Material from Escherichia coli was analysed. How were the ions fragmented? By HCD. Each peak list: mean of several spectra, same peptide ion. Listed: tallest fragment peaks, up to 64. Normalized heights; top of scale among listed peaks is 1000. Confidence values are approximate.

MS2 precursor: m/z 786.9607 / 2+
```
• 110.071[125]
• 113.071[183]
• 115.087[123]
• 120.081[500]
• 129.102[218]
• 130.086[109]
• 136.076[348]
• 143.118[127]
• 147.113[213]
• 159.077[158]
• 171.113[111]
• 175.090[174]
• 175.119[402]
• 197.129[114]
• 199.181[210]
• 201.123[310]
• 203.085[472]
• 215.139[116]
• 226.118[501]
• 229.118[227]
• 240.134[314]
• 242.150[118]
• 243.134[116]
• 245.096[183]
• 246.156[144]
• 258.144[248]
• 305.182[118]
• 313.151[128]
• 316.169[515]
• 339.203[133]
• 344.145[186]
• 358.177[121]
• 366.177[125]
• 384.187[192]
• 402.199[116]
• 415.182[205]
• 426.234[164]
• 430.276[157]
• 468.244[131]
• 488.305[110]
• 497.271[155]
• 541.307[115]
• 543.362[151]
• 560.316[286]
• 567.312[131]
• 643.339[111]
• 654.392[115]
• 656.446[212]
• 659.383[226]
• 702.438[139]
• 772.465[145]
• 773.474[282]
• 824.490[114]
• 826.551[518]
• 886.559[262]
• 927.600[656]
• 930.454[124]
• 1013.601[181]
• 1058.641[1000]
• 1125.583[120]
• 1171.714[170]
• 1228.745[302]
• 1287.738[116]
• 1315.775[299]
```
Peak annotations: 175.12 y1 +R | 246.16 y2 +A | 430.28 y4 +AI | 543.36 y5 +L | 656.45 y6 +L | 826.55 y8 +GI | 927.60 y9 +T | 1058.64 y10 +M | 1171.71 y11 +I | 1228.75 y12 +G | 1315.78 y13 +S | 159.08 b2 +AS | 258.14 b3 +V | 402.20 b5 +SG | 240.13 b3-H2O | 384.19 b5-H2O | 497.27 b6-H2O
Sequence: ASVSGIMTGILLAIAR (0.99)
Modifications: none | Elemental formula: C69H125N19O20S | Theoretical neutral mass: 1571.9069 Da | Matched intensity: 37% | Backbone bonds with an ion: 12 of 15 | From protein: Phosphate transport system permease protein PstA (pstA, P07654) | Position in protein: 205-220 | Species: Escherichia coli